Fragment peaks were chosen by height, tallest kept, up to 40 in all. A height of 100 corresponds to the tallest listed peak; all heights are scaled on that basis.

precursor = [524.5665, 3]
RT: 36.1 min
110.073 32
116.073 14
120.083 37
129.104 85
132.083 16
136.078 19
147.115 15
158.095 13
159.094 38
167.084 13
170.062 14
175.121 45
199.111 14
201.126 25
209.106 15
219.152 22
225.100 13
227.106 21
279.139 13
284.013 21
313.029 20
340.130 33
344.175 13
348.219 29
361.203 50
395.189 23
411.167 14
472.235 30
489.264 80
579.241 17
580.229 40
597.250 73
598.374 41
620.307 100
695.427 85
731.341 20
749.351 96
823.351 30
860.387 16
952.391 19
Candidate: WAHSDPEEMQWR
Probability: 0.99
Molecular formula: C69H94N20O21S
Theoretical neutral mass: 1570.6623 Da
Matched intensity: 61%
Cleavages seen: 7 of 11
Protein match: Protein arginine N-methyltransferase 7 (PRMT7, Q9NVM4)
Organism: Homo sapiens
Interpreted peaks:
y1 175.121
y2 361.203
y3 489.264
y4 620.307
y5 749.351
b3 395.189
b5 597.250
b7 823.351
b8 952.391
y1-NH3 158.095
y2-NH3 344.175
y3-NH3 472.235
y5-H2O 731.341
y6-H2O 860.387
b5-H2O 579.241
internal PE-CO 199.111
internal AH 209.106
internal HS 225.100
internal PE 227.106
internal HSD 340.130
internal AHSD 411.167
imm H 110.073
imm W 159.094

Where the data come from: Species: Homo sapiens. Fragmentation | HCD.